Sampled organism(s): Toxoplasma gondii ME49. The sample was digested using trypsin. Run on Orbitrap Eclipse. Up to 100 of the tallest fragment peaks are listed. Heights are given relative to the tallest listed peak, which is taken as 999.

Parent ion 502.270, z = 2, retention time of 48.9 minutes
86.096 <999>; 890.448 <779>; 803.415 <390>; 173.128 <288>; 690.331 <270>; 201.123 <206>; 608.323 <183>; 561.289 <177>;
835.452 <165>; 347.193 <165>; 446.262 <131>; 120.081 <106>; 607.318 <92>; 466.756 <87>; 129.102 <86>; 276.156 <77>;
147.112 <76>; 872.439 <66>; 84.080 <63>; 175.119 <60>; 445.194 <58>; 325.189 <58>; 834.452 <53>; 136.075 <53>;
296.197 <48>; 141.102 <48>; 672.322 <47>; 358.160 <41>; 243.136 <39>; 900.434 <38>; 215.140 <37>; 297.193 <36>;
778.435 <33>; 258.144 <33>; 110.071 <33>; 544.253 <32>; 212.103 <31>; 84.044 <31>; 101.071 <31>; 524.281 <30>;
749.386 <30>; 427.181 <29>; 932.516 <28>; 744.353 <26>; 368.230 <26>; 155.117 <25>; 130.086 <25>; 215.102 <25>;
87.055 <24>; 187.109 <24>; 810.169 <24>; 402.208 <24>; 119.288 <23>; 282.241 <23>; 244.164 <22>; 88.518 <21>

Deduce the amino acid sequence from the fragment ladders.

At charge 2+, a precursor m/z of 502.270 gives a neutral mass of 1002.525 Da.

y ions, from the C-terminus, starting at water plus a proton (19.018):
y1 147.112: +128.094 = K
y2 276.156: +129.044 = E
y3 347.193: +71.037 = A
y4 446.262: +99.069 = V
y5 561.289: +115.027 = D
y6 690.331: +129.042 = E
y7 803.415: +113.084 = L/I
y8 890.448: +87.033 = S
The whole peptide (MH+) lies 113.08 above the last y ion, matching L/I

The peptide matched here is ISLEDVAEK; its mass is calculated as 1002.523 Da. The steps do not tell L from I, so the letters chosen there are not shown by the ladders.

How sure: 99%
Labelled peaks: immonium E-H2O (84.044) | immonium K-NH3 (84.080) | immonium L/I (86.096) | y1-H2O (129.102) | y1-NH3 (130.086) | y1 (147.112) | a2 (173.128) | internal DV-CO (187.109) | b2 (201.123) | internal DV (215.102) | internal LE-CO (215.140) | internal LE (243.136) | y2-H2O (258.144) | y2 (276.156) | b3-H2O (296.197) | y3 (347.193) | internal LED (358.160) | y7++ (402.208) | internal SLED (445.194) | y4 (446.262) | y5 (561.289) | y6-H2O (672.322) | y6 (690.331) | y7 (803.415) | y8-H2O (872.439) | y8 (890.448)